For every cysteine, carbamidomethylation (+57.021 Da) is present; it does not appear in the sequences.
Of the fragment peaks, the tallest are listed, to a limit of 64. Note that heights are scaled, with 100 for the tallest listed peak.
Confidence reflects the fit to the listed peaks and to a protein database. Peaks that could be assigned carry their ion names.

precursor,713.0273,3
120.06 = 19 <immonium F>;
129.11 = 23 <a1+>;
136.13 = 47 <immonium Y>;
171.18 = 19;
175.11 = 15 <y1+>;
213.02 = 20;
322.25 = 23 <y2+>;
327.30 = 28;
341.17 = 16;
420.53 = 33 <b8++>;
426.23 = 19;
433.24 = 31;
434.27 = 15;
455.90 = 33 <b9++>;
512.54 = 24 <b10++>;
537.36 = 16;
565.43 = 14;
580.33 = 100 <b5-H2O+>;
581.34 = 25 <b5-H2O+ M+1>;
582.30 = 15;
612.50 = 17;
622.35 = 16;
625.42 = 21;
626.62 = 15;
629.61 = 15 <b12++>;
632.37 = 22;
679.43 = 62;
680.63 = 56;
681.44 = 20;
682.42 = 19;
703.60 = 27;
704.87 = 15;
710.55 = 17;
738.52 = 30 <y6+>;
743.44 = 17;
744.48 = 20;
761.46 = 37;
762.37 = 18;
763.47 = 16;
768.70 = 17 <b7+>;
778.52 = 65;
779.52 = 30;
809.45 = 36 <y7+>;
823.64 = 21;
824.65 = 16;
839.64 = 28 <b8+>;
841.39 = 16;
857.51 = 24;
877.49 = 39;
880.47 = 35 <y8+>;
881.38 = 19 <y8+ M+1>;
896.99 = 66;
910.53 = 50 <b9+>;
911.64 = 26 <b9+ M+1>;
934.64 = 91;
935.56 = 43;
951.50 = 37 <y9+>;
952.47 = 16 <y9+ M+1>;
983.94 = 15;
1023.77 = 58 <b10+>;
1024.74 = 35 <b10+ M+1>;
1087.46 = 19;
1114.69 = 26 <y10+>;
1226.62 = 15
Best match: RQIAELGAALYAAAEDGDFR - firm
Mass error: +0.0 ppm | Cleavages seen: 10 of 19 | From protein: Uncharacterized protein (TGME49_227000, S8F125) | Species: Toxoplasma gondii

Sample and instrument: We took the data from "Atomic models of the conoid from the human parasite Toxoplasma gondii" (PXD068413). Biological source: Toxoplasma gondii. Protease used: trypsin. These spectra were measured on Orbitrap Eclipse. Low-resolution MS/MS; allow 0.5 m/z on fragment masses.